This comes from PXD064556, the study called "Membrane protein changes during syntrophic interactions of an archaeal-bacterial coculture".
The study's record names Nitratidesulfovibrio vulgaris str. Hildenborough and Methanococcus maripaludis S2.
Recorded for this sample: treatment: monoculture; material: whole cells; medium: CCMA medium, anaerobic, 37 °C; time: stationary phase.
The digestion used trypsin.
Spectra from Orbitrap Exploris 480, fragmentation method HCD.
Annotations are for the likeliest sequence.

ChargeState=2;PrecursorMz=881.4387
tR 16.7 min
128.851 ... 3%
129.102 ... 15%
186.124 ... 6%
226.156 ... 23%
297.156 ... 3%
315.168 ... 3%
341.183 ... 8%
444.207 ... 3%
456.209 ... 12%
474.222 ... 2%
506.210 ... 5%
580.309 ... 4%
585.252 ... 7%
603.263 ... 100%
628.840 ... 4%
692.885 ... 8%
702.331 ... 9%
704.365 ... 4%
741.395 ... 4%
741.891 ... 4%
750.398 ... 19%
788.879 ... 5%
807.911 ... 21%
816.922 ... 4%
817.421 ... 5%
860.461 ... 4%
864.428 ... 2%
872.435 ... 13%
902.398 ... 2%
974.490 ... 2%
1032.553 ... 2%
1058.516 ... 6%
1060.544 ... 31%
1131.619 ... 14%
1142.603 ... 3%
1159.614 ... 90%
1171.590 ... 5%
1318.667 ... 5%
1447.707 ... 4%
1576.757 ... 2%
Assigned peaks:
m/z 506.210: y(4)
m/z 603.263: y(5) +P
m/z 702.331: y(6) +V
m/z 1058.516: y(9) +RAE
m/z 1171.590: y(10) +I
m/z 1318.667: y(11) +F
m/z 1447.707: y(12) +E
m/z 1576.757: y(13) +E
m/z 788.879: y(13)²⁺
m/z 186.124: b(2) +GK
m/z 315.168: b(3) +E
m/z 444.207: b(4) +E
m/z 704.365: b(6) +FI
m/z 860.461: b(7) +R
m/z 1060.544: b(9) +AE
m/z 1159.614: b(10) +V
m/z 580.309: b(10)²⁺
m/z 628.840: b(11)²⁺ +P
m/z 692.885: b(12)²⁺ +K
m/z 750.398: b(13)²⁺ +D
m/z 807.911: b(14)²⁺ +D
m/z 585.252: y(5)-H2O
m/z 297.156: b(3)-H2O
m/z 741.395: b(13)-H2O²⁺
m/z 741.891: b(13)-NH3²⁺
m/z 1032.553: a(9)
m/z 1131.619: a(10)
m/z 872.435: precursor-H2O²⁺
m/z 226.156: PK internal
m/z 341.183: PKD internal
m/z 456.209: PKDD internal
Call: GKEEFIRAEVPKDDE [0.99]
Modified residues: none
Chemical formula: C76H120N20O28
Precursor mass error: +2.7 ppm
Protein match: Anhydromevalonate phosphate decarboxylase (MMP1288, Q6LXR1)
Neutral mass: 1760.863 Da
Order not shown by the fragments: G1-K2, A8-E9